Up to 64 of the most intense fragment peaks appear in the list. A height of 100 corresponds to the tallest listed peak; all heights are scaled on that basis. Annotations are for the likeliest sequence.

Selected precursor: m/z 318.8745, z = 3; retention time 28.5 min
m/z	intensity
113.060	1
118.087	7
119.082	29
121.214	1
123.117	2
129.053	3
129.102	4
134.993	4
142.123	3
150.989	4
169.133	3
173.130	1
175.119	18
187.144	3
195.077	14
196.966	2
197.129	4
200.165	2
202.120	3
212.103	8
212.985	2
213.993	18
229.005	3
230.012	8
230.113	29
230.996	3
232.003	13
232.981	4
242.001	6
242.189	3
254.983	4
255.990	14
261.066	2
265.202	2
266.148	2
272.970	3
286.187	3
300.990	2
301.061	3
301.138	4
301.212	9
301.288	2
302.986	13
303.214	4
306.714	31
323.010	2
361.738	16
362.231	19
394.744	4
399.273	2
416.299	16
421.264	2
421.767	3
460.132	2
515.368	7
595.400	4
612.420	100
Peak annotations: 175.119 [y1], 187.144 [a2], 197.129 [b2-H2O], 202.120 [internal TQ-CO], 212.103 [internal TQ-H2O], 230.113 [internal TQ], 242.189 [internal LK], 286.187 [y2-NH3], 303.214 [y2], 306.714 [y5^2+], 362.231 [y6-NH3^2+], 399.273 [y3-NH3], 416.299 [y3], 421.264 [y7^2+], 515.368 [y4], 595.400 [y5-NH3], 612.420 [y5]
Best candidate: ITQPVLKR
Match confidence: very strong
Modifications: none | Chemical formula: C43H79N13O11 | Calculated mass: 953.6022 Da | Precursor mass error: -0.6 ppm | Explained intensity: 53% | Bonds covered: 6 of 7 | Organism: Homo sapiens | Precursor neutral mass: 953.602 Da | Stretches of unproven order: T2-Q3

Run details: Sample from Homo sapiens. enzyme=trypsin. Fragmented by HCD.